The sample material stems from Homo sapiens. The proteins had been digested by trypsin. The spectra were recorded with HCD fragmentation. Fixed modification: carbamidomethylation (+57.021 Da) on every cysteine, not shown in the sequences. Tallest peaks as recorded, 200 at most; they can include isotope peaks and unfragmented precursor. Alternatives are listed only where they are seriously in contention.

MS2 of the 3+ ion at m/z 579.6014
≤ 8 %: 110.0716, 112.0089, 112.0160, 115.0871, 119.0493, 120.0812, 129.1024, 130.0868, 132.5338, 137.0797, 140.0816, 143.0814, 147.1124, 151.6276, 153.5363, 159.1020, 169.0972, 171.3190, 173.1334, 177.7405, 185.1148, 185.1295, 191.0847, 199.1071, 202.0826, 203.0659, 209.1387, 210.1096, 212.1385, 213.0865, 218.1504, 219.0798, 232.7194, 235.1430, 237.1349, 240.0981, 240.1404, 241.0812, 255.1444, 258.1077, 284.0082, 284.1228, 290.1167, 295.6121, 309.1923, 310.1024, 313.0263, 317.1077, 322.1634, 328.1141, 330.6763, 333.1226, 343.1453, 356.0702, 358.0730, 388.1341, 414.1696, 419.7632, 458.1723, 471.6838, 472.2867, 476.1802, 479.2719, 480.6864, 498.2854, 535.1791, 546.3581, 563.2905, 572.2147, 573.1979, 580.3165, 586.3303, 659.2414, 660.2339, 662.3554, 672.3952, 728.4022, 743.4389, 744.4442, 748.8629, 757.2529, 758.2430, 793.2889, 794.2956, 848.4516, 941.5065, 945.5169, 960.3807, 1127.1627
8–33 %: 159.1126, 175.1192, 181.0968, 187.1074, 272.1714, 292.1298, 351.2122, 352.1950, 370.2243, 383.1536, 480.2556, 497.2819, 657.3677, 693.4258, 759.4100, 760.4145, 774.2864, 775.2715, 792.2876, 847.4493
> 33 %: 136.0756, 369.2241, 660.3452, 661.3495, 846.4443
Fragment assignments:
ion	m/z
y1+ +R	175.1192
y2+ +P	272.1714
y3+ +P	369.2241
y3++	185.1148
y4+ +Q	497.2819
y5+ +Y	660.3452
y5++	330.6763
y6+ +V	759.4100
y7+ +S	846.4443
y8+ +V	945.5169
b2+ +QE	258.1077
b4+ +SM	476.1802
b7+ +NSN[Deamidated]	792.2876
y2-NH3+	255.1444
y3-H2O+	351.2122
y3-NH3+	352.1950
y4-H2O+	479.2719
y4-NH3+	480.2556
y5-NH3++	322.1634
b2-H2O+	240.0981
b2-NH3+	241.0812
b3-NH3+	328.1141
b4-H2O+	458.1723
b5-H2O+	572.2147
b5-NH3+	573.1979
b6-H2O+	659.2414
b6-NH3+	660.2339
int(VS-CO)	159.1126
int(VS-H2O)	169.0972
int(VS)	187.1074
int(SM-CO)	191.0847
int(NS)	202.0826
int(SN[Deamidated])	203.0659
int(SM)	219.0798
int(YQ)	292.1298
int(NSN[Deamidated])	317.1077
int(SMN)	333.1226
Imm-Y	136.0756
Imm-Y M+1	137.0797
y3+ M+1	370.2243
y4+ M+1	498.2854
y5+ M+1	661.3495
y5+ M+2	662.3554
y6+ M+1	760.4145
b7+ M+1	793.2889
b7+ M+2	794.2956
y7+ M+1	847.4493
y7+ M+2	848.4516
Leading candidate: QESMNSN[Deamidated]VSVYQPPR (confident)
Modifications: deamidation on N7
Formula: C72H113N21O27S
Monoisotopic mass: 1735.7835 Da
Precursor mass error: -0.7 ppm
Cleavages seen: 10 of 14
Protein's organism: Homo sapiens
Measured neutral mass: 1735.782 Da
Order not shown by the fragments: Q1-E2, S3-M4, N5-N7